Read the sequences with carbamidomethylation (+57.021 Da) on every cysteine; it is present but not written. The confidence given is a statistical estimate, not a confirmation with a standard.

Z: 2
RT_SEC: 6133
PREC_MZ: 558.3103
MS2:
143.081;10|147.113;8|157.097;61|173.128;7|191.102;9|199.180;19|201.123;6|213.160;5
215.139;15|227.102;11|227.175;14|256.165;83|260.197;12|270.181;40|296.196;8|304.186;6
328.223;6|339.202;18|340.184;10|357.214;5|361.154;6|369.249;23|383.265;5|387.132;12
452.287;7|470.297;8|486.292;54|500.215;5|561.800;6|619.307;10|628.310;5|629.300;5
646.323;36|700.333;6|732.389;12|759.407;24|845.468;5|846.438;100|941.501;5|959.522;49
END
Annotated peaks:
| m/z | ion |
|---|---|
| 147.113 | y1 +K |
| 260.197 | y2 +I |
| 486.292 | y4 +PE |
| 646.323 | y5 +C |
| 759.407 | y6 +L |
| 846.438 | y7 +S |
| 959.522 | y8 +L |
| 157.097 | b1 +(carb)-I |
| 270.181 | b2 +L |
| 357.214 | b3 +S |
| 470.297 | b4 +L |
| 628.310 | y5-H2O |
| 629.300 | y5-NH3 |
| 339.202 | b3-H2O |
| 452.287 | b4-H2O |
| 173.128 | int. LS-CO |
| 201.123 | int. LS |
| 227.102 | int. PE |
| 340.184 | int. PEI |
| 361.154 | int. SLC |
| 387.132 | int. CPE |
| 500.215 | int. LCPE |
Possible peptides:
1) (carb)-ILSLCPEIK | 99%
Modifications: carbamylation on the N-terminus; Matched intensity: 66%; From protein: Pyridoxal phosphate homeostasis protein (PLPBP, O94903); Neutral mass: 1114.606 Da

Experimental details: Taxon: Homo sapiens. Recorded for this sample: strain: NB4; material: cells; medium: RPMI-1640; method: label-free nanoLC-MS/MS, Q Exactive, Top10 HCD. The proteins underwent trypsin digestion. Ions fragmented via HCD.